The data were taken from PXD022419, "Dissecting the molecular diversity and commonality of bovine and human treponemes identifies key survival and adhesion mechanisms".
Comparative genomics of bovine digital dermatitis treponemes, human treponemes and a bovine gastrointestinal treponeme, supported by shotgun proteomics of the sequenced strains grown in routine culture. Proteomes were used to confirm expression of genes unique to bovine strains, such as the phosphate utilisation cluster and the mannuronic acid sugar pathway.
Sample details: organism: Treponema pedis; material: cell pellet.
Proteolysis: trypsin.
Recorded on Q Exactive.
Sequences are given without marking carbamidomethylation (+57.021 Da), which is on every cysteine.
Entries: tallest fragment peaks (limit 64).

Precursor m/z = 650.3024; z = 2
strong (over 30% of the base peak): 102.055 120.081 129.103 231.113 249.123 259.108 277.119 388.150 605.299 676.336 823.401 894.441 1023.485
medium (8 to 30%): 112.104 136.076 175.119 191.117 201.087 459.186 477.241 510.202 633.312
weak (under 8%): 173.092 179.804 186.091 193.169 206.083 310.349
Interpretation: EFEAFAQSNTR
Estimated probability: 99%
Elemental formula: C56H82N16O20 | Monoisotopic mass: 1298.5891 Da | Error: +0.9 ppm | Bond coverage: 7 of 10 | Protein match: Cyclic nucleotide-binding protein (TPE_2294, S6A1K9) | Measured neutral mass: 1298.590 Da
Peak identities: a1 = 102.055, immonium F = 120.081, internal EA-CO = 173.092, y1 = 175.119, internal EA = 201.087, a2 = 249.123, b2-H2O = 259.108, b2 = 277.119, b3-H2O = 388.150, b4-H2O = 459.186, y4 = 477.241, y5 = 605.299, y6 = 676.336, y7 = 823.401, y8 = 894.441, y9 = 1023.485